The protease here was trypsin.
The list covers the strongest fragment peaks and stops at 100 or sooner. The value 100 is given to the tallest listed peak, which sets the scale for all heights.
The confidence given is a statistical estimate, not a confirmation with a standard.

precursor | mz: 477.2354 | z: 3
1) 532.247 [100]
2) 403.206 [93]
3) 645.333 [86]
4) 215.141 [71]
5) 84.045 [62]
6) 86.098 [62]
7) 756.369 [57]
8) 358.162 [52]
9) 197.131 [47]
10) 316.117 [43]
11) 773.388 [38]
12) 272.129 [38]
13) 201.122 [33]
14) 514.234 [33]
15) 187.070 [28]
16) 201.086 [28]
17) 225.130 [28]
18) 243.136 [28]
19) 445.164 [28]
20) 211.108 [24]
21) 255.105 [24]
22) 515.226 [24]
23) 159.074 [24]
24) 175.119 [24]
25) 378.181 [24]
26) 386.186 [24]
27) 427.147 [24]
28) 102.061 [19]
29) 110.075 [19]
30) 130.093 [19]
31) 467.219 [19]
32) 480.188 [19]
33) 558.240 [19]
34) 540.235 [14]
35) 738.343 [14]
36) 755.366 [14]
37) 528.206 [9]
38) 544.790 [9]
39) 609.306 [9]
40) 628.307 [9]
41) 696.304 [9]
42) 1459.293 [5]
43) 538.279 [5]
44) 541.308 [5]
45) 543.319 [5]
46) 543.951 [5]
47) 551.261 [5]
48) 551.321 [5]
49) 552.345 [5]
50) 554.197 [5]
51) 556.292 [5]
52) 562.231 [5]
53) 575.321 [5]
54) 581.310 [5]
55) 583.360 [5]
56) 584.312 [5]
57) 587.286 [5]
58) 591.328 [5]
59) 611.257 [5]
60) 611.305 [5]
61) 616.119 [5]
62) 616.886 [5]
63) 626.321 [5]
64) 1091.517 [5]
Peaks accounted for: 175.119 y1, 403.206 y3, 532.247 y4, 645.333 y5, 773.388 y6, 243.136 b2, 358.162 b3, 558.240 b5, 514.234 y4-H2O, 515.226 y4-NH3, 628.307 y5-NH3, 756.369 y6-NH3, 540.235 b5-H2O, 215.141 a2, 159.074 int DA-CO, 187.070 int DA, 201.086 int AE, 316.117 int EDA, 445.164 int EDAE, 84.045 E-H2O immonium, 86.098 L/I immonium
Proposed peptides:
1) LEDAEVQLENNR (99%)
Formula: C58H96N18O24; Error: -0.1 ppm; Explained intensity: 63%; Bond coverage: 8 of 11